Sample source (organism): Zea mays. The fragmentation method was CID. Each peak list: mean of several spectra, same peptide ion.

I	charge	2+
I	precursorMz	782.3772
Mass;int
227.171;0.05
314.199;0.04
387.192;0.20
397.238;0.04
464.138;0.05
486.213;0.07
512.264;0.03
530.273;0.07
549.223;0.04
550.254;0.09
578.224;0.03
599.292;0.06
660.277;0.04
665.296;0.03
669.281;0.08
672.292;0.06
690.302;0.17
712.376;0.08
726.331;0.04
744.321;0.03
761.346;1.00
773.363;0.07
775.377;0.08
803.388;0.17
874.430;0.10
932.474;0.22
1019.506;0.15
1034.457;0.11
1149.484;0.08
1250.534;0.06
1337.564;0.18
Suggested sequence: IISTDC[Carbamidomethyl]IPNYPDR - 0.99
PTMs: carbamidomethylation on C6
Formula: C67H106N18O23S
Intensity explained: 77%
Cleavages seen: 8 of 12
Matched peaks: y6 = 761.346; y3 = 387.192; y11 = 1337.564; b7 = 803.388; b6 = 690.302; y8 = 1034.457; y7 = 874.430; y4 = 550.254; y9 = 1149.484; y11^2 = 669.281; b5 = 530.273; prec-H2O^2 = 773.363; b6-H2O = 672.292; y10 = 1250.534; b2 = 227.171; internal STDC[Carbamidomethyl] = 464.138; y11-H2O^2 = 660.277; b4-H2O = 397.238; b3 = 314.199; y6-NH3 = 744.321; b5-H2O = 512.264